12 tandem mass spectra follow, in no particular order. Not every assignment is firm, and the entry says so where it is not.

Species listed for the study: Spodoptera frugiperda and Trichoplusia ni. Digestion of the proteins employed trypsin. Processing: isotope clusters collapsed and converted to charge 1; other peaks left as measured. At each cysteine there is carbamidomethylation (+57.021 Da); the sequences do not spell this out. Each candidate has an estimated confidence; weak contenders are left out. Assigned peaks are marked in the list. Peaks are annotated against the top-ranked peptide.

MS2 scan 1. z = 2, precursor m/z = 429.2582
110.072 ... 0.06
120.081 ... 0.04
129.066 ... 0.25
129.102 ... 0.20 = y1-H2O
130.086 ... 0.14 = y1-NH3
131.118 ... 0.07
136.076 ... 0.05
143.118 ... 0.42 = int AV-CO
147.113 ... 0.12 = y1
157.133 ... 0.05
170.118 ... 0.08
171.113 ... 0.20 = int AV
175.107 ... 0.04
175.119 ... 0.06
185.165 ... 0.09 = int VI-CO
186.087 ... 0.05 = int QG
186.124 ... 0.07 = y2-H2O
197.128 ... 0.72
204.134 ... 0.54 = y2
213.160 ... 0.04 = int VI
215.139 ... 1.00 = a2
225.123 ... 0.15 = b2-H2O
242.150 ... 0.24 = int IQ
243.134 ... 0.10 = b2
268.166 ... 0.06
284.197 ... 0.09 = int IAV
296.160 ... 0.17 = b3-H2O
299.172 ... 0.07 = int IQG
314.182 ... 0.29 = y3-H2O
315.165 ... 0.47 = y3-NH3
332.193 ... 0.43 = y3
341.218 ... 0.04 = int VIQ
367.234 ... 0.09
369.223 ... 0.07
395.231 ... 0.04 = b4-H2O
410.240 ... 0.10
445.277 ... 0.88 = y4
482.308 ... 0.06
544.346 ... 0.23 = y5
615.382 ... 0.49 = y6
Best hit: EIAVIQGK [0.99]
Backbone bonds with an ion: 6 of 7

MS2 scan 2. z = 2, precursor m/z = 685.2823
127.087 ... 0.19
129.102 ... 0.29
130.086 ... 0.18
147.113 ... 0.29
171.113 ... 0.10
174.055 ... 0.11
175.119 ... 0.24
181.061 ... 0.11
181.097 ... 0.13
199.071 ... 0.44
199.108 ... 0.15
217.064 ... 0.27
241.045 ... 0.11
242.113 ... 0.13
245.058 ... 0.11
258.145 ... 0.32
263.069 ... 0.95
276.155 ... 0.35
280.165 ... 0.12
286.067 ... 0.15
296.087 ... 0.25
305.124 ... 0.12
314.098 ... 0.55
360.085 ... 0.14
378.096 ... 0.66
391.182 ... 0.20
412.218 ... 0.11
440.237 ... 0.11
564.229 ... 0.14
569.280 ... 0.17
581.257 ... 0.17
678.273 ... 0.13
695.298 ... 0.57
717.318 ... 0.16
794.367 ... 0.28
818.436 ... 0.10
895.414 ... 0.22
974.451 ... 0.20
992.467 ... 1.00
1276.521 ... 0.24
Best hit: no peptide assigned

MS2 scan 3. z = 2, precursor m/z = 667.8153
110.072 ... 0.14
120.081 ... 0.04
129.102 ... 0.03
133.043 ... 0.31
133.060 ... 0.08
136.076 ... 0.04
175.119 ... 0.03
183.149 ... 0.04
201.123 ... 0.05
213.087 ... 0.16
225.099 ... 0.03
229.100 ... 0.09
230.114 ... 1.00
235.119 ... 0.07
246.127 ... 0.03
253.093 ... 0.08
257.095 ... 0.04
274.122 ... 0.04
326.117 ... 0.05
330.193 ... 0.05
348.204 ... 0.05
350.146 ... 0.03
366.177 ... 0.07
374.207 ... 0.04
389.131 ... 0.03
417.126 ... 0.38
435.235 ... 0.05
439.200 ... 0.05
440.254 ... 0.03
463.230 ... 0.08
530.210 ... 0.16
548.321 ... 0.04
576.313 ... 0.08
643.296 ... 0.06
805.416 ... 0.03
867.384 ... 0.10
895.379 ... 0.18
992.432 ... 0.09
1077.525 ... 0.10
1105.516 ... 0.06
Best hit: none found

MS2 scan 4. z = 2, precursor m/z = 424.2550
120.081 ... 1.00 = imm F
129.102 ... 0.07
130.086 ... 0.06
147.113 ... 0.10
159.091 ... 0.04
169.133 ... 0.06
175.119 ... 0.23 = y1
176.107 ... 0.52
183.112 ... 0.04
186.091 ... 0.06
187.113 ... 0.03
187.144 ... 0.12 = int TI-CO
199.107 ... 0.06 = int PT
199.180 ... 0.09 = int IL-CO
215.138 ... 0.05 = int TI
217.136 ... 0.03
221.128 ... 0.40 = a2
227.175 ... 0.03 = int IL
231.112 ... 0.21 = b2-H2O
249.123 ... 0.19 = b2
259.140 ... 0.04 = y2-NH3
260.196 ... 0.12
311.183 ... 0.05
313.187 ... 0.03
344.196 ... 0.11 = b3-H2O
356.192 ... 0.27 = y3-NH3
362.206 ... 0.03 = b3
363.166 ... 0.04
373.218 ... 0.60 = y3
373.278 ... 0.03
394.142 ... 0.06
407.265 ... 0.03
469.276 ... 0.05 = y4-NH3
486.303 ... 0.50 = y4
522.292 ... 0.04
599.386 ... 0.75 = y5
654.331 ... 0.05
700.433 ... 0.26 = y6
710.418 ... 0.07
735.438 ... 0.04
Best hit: FTILPTR [0.90]
Backbone bonds with an ion: 5 of 6

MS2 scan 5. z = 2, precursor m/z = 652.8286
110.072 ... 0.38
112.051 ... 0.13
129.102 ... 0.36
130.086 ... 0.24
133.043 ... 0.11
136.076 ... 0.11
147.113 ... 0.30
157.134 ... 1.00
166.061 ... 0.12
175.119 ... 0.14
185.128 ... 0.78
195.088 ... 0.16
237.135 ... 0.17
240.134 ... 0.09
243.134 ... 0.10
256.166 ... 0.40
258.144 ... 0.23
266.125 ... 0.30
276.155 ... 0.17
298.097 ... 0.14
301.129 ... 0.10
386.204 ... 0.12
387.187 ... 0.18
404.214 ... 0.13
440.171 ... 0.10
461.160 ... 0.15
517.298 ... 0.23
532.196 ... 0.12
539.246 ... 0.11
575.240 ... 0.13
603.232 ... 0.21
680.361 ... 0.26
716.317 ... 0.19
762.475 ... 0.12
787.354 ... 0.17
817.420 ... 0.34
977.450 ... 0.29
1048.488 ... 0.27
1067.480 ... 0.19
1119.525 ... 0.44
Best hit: not identified

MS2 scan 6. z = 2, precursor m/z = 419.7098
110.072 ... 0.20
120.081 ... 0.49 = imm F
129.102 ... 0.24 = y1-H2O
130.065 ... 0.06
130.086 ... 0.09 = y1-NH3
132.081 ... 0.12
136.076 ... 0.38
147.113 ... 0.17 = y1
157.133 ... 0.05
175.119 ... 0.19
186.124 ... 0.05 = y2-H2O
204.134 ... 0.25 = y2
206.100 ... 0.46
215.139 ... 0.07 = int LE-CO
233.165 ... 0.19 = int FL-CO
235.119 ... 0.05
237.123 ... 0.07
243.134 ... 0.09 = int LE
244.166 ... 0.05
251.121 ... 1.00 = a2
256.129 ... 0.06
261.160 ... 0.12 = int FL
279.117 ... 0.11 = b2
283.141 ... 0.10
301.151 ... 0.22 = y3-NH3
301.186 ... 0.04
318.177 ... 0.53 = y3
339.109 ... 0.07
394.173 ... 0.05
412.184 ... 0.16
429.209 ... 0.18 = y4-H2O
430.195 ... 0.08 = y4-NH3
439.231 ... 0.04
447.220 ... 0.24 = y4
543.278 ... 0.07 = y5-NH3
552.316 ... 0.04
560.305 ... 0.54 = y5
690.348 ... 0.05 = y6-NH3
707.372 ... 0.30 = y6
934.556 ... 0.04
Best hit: MFLENGK [0.98]
Backbone bonds with an ion: 6 of 6

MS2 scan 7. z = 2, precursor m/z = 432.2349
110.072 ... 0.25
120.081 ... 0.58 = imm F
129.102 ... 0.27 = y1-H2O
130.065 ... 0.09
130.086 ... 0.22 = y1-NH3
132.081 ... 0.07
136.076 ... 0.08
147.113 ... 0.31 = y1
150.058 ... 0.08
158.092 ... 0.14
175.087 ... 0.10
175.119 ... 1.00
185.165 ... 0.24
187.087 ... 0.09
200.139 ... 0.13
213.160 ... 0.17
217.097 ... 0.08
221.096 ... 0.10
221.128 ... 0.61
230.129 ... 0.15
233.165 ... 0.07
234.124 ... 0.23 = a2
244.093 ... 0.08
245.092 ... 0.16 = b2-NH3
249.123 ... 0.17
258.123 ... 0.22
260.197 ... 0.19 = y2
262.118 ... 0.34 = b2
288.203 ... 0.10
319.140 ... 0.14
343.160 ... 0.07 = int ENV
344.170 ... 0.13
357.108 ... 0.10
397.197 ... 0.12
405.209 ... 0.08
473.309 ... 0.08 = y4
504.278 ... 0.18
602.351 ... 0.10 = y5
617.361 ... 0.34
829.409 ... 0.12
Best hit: NFENVLK [0.70]

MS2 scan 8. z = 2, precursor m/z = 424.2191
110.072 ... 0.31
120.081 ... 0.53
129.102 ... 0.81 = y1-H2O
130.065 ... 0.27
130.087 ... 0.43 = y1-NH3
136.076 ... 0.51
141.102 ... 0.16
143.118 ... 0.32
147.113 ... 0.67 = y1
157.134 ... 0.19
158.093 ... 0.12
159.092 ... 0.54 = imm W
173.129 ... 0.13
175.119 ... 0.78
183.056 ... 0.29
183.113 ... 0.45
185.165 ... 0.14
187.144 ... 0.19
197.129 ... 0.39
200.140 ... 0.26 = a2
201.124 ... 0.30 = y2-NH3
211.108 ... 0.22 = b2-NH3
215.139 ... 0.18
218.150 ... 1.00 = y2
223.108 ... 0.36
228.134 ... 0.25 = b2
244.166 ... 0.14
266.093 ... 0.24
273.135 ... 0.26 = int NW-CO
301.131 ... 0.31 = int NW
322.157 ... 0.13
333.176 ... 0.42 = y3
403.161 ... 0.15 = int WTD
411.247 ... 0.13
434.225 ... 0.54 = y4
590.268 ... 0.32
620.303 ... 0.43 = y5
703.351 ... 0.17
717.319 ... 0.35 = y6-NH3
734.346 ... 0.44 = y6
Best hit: INWTDAK [0.95]
Backbone bonds with an ion: 6 of 6

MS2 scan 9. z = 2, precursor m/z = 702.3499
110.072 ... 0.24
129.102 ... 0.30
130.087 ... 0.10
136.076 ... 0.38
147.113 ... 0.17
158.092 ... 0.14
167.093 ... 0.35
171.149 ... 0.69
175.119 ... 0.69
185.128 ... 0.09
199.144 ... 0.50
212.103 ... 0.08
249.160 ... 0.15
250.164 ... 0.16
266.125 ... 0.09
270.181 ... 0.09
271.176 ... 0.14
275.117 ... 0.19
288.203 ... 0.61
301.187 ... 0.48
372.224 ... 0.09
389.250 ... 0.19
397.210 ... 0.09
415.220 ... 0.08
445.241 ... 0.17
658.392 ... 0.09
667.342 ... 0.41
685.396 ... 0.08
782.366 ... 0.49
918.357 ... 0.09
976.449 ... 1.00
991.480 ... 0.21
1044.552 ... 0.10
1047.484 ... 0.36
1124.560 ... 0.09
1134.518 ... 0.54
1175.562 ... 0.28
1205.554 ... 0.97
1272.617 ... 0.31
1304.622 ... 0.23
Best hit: none found

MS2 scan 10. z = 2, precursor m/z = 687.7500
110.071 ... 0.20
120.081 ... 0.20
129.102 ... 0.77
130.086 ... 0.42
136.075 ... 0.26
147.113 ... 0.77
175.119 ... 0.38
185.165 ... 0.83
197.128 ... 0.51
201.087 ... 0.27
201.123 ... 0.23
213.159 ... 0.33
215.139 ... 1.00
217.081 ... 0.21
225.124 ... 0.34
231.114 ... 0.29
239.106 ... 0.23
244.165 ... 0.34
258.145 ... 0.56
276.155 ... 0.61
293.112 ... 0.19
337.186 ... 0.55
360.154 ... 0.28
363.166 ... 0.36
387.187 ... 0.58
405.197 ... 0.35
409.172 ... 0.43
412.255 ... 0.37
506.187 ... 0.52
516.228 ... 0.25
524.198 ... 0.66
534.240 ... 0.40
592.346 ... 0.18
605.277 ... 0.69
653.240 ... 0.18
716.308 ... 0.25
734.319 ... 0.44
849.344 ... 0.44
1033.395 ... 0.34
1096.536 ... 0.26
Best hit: no peptide assigned

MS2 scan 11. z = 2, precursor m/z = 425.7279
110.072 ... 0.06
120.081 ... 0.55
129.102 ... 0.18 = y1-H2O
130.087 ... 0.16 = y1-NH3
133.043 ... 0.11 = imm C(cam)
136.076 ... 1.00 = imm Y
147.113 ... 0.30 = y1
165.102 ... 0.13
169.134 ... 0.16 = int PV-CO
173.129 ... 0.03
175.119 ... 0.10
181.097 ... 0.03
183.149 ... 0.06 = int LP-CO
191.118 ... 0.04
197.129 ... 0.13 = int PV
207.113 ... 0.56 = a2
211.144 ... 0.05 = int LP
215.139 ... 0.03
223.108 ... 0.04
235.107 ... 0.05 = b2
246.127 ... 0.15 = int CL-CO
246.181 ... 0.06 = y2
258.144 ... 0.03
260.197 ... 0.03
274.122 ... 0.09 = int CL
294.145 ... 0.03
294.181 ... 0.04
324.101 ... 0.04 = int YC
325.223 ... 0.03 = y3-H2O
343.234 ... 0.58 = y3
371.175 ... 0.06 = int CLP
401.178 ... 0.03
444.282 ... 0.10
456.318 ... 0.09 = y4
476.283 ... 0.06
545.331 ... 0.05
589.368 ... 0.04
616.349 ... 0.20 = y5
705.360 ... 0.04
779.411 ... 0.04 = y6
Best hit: AYCLPVK [0.98]
Backbone bonds with an ion: 6 of 6

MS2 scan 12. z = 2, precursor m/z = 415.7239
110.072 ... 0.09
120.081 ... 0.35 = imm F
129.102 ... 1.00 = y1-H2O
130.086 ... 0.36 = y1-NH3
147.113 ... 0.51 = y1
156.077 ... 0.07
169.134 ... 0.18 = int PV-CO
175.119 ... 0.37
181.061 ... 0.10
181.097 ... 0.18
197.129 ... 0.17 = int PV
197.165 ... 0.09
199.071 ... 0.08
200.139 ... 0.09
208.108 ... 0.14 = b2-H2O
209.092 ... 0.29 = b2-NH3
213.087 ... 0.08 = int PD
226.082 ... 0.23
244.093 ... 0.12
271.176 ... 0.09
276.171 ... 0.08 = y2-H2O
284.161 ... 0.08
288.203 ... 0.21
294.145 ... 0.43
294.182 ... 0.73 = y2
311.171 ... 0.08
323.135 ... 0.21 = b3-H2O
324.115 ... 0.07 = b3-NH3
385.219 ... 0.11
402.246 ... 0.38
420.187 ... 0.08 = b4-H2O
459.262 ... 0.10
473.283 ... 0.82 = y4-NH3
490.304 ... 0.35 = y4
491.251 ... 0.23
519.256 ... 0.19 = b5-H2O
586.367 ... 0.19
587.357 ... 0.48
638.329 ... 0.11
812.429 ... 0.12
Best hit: QPDPVFK [0.65] or QDPPVFK [0.05]